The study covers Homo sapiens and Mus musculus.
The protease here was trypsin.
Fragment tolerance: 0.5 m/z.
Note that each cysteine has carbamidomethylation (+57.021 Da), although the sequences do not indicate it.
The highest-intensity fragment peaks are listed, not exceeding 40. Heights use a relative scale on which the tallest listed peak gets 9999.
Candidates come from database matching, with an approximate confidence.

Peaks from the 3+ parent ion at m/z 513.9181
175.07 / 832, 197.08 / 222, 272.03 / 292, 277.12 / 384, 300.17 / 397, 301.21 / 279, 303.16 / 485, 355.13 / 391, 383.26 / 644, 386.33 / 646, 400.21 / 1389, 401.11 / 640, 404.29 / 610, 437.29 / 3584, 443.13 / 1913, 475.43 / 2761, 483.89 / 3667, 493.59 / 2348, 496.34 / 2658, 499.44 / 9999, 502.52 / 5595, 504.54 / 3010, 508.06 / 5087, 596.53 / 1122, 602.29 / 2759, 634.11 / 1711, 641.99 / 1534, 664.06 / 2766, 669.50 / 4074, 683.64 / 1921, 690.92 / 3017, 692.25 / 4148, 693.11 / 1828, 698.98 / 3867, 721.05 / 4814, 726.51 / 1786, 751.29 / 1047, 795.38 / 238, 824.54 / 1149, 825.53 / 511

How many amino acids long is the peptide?
13 amino acid residues.

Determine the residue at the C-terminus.
Arginine (R)

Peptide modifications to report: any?
Negative.

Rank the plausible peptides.
EQQDTHEVAVEVR (90%)

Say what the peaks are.
175.07: y1 | 475.43: b8-H2O^2 | 502.52: y4 | 508.06: precursor-H2O^3 | 602.29: b5 | 634.11: b11^2 | 641.99: y11^2 | 683.64: b12^2

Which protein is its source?
Protocadherin Fat 2 (Fat2, Q5F226, Mus musculus), residues 2031 to 2043.

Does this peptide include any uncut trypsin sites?
Count: 0.

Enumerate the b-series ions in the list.
b5, b11 and b12.